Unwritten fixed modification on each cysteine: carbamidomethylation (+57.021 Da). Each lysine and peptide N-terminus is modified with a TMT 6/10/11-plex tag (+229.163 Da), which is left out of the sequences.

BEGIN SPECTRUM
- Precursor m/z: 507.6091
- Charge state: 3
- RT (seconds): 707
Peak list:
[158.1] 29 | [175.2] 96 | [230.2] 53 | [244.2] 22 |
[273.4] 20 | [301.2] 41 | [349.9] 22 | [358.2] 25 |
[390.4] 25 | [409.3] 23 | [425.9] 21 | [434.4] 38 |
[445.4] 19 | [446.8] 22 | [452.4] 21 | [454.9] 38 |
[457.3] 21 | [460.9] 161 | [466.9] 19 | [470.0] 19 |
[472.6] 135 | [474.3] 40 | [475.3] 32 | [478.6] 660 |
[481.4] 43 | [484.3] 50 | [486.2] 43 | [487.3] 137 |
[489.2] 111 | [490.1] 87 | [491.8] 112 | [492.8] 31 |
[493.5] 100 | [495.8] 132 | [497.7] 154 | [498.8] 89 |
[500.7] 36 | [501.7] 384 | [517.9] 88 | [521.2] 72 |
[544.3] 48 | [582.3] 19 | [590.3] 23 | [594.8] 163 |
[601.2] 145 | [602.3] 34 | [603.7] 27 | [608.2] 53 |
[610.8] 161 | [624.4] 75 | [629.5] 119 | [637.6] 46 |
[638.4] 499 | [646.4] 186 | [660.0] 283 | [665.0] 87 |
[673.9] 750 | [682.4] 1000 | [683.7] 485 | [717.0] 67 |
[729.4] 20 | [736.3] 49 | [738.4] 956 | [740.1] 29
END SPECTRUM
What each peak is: b12++ = 673.9, b11++ = 638.4, precursor-H2O+++ = 501.7, b10++ = 594.8, y12++ = 610.8, b6++ = 460.9, y7 = 601.2, y5 = 487.3, b11-H2O++ = 629.5, y10-H2O++ = 491.8, b7++ = 489.2, y1 = 175.2, b8++ = 517.9, b12-H2O++ = 665.0, b3 = 521.2, b4 = 608.2, b5 = 736.3, y6 = 544.3, y7 iso1 = 602.3, b2 = 358.2, y9++ = 457.3
Top hit: AGYSQR(me2)GGPGSAR [fairly confident]
PTMs: dimethylation on R6; Mass error: -0.2 ppm; Precursor neutral mass: 1519.805 Da; Residues the ladder does not order: P9-G10

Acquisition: The biological material was derived from Mus musculus. The peptides come from proteins digested with trypsin. For these spectra the fragmentation method was CID. Fragment masses are of low resolution, good to about 0.5 m/z.